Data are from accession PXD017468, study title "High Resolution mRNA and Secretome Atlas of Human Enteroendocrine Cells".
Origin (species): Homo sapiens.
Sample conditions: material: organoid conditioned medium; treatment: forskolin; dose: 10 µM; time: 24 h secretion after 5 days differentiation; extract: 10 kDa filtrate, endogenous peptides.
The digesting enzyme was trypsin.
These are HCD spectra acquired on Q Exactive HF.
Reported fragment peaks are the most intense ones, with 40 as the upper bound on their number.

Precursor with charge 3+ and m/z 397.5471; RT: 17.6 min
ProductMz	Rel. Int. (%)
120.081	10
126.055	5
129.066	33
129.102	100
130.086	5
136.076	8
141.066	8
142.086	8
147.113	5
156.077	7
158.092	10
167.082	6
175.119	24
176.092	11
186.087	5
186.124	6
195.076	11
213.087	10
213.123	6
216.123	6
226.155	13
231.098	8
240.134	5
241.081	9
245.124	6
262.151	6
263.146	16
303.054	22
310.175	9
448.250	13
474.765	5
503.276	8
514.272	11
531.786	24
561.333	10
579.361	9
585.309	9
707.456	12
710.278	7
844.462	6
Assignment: GAGGSGSRISVSR
Reliability: 99%
Mods: none | Precursor error: +2.6 ppm | Matched intensity: 31% | Backbone bonds with an ion: 7 of 12 | Taxon: Homo sapiens | Precursor neutral mass: 1189.619 Da
Fragment annotation: 129.07 [b2+], 158.09 [a3+], 175.12 [y1+], 186.09 [b3+], 245.12 [y2-NH3+], 262.15 [y2+], 448.25 [y4+], 474.77 [y9++], 503.28 [y10++], 531.79 [y11++], 561.33 [y5+], 844.46 [y8-NH3+]